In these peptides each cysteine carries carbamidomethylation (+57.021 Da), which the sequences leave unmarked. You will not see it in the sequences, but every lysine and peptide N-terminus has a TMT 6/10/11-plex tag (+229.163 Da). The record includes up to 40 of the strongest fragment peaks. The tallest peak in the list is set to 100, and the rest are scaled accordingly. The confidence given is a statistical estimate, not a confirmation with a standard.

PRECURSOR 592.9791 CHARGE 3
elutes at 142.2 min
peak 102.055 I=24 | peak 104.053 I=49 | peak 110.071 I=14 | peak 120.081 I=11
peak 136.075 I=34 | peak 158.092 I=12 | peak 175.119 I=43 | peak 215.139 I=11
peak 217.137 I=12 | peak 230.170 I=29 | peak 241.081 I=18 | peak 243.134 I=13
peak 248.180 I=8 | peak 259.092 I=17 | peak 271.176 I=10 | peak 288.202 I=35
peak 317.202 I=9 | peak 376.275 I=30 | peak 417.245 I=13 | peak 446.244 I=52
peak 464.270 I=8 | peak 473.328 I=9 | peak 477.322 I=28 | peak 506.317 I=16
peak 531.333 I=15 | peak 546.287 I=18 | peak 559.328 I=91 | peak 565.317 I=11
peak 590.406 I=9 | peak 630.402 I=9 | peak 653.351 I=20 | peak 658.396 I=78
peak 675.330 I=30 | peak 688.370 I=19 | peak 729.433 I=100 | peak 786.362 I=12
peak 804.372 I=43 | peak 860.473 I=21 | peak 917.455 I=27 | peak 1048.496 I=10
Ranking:
  SELVAMLEEEELR | high
Modifications: only the fixed ones | Elemental formula: C73[13C]4H130N17[15N]O27S | Calculated monoisotopic mass: 1775.9178 Da | Mass error: -1.3 ppm | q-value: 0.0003 | Protein match: ADP-ribosylation factor-like protein 1 (Arl1, P61211) | Protein's organism: Mus musculus | Order taken from the database: none
What each peak is: 102.06 immonium E, 104.05 immonium M, 158.09 y1-NH3, 175.12 y1, 215.14 internal EL-CO, 230.17 intact tag, 241.08 internal EE-H2O, 243.13 internal EL, 259.09 internal EE, 271.18 y2-NH3, 288.20 y2, 317.20 b1, 417.25 y3, 446.24 b2, 531.33 a3, 546.29 y4, 559.33 b3, 630.40 a4, 658.40 b4, 675.33 y5, 729.43 b5, 786.36 y6-H2O, 804.37 y6, 860.47 b6, 917.46 y7, 1048.50 y8

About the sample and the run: The sample analysed here came from Mus musculus. Conditions of this sample: material: primary lung fibroblasts; tmt channels: control, hypoosmotic, hyperosmotic, low temperature, high temperature (duplicates) mixed in one run. Peptides were produced with trypsin as the protease. The fragmentation method was HCD, and the measurements were made on Q Exactive.